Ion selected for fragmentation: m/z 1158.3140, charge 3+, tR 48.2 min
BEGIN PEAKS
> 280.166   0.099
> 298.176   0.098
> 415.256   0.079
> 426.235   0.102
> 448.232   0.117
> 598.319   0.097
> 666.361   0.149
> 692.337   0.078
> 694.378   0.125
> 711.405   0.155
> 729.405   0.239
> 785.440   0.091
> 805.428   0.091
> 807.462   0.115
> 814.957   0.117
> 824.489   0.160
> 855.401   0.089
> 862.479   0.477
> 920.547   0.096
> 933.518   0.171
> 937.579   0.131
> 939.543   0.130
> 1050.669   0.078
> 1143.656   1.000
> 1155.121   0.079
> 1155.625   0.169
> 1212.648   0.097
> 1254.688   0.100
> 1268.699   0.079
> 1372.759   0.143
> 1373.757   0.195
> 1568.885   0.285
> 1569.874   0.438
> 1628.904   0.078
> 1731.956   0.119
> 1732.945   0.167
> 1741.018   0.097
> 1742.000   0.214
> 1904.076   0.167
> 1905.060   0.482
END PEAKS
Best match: LLLNQELLLNPTHQ[Deamidated]IYPVTQPLAPVHNPISV
Estimated probability: 0.70
Lower-ranked matches: LLLNQELLLNPTHQIYPVTQ[Deamidated]PLAPVHNPISV (confidence 0.15); LLLNQELLLN[Deamidated]PTHQIYPVTQPLAPVHNPISV (confidence 0.05)
Observed mass: 3471.920 Da
Fragment ions for the first candidate: 280.17: int(PVT-H2O), 298.18: int(PVT), 415.26: y_4, 426.24: int(LNPT), 448.23: int(PVHN), 666.36: y_6, 694.38: b_6-NH3, 711.41: b_6, 807.46: b_7-NH3, 814.96: b_14++, 824.49: b_7, 862.48: y_8, 920.55: b_8-NH3, 933.52: y_9, 937.58: b_8, 1050.67: b_9, 1143.66: y_11, 1155.12: y_21++, 1155.63: y_21++ isotope, 1254.69: y_12-NH3, 1268.70: y_23++, 1372.76: y_13, 1373.76: y_13 isotope, 1568.89: y_15, 1569.87: b_28-NH3++, 1628.90: b_14, 1731.96: y_16, 1732.95: y_16 isotope, 1742.00: b_15, 1905.06: b_16

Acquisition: Sample source (organism): Homo sapiens. Breast milk peptide extracts analysed by HPLC-high resolution MS/MS on a Q Exactive instrument; peptides matched to bovine milk proteins. The sample: material: breast milk. These are HCD spectra.